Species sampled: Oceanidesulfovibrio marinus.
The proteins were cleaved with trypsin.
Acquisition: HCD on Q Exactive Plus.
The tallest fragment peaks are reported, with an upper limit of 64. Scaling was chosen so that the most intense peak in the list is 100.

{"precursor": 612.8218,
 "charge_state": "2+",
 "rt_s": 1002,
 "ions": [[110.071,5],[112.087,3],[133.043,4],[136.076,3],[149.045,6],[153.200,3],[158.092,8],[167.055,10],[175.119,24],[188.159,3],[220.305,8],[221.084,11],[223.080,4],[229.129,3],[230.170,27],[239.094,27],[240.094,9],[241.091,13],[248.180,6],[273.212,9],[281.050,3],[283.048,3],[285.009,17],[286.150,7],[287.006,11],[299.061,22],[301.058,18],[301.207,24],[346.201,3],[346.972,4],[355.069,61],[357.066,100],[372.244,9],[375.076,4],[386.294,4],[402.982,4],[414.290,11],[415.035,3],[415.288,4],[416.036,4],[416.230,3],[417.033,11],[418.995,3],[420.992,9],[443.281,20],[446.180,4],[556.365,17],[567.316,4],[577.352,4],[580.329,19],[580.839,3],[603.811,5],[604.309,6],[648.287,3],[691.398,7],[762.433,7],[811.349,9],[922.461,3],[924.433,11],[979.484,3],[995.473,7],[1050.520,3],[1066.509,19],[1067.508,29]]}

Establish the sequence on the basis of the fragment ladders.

The neutral mass calculated from the precursor m/z 612.8218 and charge 2+ is 1223.629 Da.

y series read C-terminus first; origin at water plus a proton (19.018):
y1 175.119: +156.101 = R
y(n) 648.287: +473.168 = a stretch that the mass alone does not identify
y(n) 811.349: +163.062 = Y
y(n) 924.433: +113.084 = L/I
Spacing between the final y ion and MH+: 300.20 = A with the terminal +229.16

b series, read from the N-terminus, beginning at a proton (1.007):
b1 301.207: +300.200 = A with the terminal +229.16
b2 414.290: +113.083 = L/I
b3 577.352: +163.062 = Y
b4 691.398: +114.046 = N
b5 762.433: +71.035 = A
b6 922.461: +160.028 = C(+57.02)
b7 979.484: +57.023 = G
b8 1050.520: +71.036 = A
How far from the last b ion to MH+ minus water? 156.11 = R

Result: [TMT6plex]-AIYNAC[Carbamidomethyl]GAR, 1223.628 Da (calculated). The mass differences alone cannot distinguish L from I.

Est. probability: 0.99
Peak identities:
ion	m/z
imm R-NH3	112.087
imm C(cam)	133.043
imm Y	136.076
y1-NH3	158.092
y1	175.119
y2-NH3	229.129
tag ion	230.170
a1	273.212
y3-NH3	286.150
b1	301.207
a2	386.294
b2	414.290
y4-NH3	446.180
b3	577.352
precursor-H2O++	603.811
precursor-NH3++	604.309
y6	648.287
b4	691.398
b5	762.433
y7	811.349
b6	922.461
y8	924.433
b7	979.484
b8	1050.520